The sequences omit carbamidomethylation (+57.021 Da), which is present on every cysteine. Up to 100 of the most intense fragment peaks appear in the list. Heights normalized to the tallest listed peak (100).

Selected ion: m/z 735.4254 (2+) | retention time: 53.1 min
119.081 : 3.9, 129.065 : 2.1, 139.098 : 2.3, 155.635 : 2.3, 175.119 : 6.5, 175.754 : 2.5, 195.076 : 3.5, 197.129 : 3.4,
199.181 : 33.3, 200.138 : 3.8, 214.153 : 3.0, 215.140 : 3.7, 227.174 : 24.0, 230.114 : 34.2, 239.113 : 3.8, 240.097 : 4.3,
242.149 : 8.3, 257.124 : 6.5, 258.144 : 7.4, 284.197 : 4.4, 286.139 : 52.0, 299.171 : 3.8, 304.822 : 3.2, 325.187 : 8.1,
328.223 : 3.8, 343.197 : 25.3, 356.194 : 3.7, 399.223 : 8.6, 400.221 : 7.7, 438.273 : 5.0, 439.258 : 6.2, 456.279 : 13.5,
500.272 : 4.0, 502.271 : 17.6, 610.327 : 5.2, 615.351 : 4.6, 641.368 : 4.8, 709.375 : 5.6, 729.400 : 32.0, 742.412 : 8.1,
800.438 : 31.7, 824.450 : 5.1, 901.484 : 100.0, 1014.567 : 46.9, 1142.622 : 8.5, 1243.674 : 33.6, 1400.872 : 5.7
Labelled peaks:
* 175.119 = y1 +R
* 502.271 = y4 +QQA
* 615.351 = y5 +L
* 729.400 = y6 +N
* 800.438 = y7 +A
* 901.484 = y8 +T
* 1014.567 = y9 +L
* 1142.622 = y10 +Q
* 1243.674 = y11 +T
* 227.174 = b2 +II
* 328.223 = b3 +T
* 456.279 = b4 +Q
* 438.273 = b4-H2O
* 439.258 = b4-NH3
* 199.181 = a2
* 197.129 = IT-H2O internal
* 214.153 = QL-CO internal
* 215.140 = IT internal
* 230.114 = TQ internal
* 242.149 = QL internal
* 257.124 = QQ internal
* 299.171 = ANL internal
* 325.187 = ITQ-H2O internal
* 343.197 = ITQ internal
* 356.194 = NLQ internal
* 400.221 = LTAN internal
Match: IITQLTANLQQAR - 0.99
Modifications: none; Formula: C63H112N20O20; Precursor error: +0.0 ppm; Bonds covered: 9 of 12; From protein: A-kinase anchor protein 9 (AKAP9, Q99996); Location: 206-218; Precursor neutral mass: 1468.836 Da; Residues the ladder does not order: Q10-A12

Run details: The sample under study is from Homo sapiens. Fragmentation | HCD.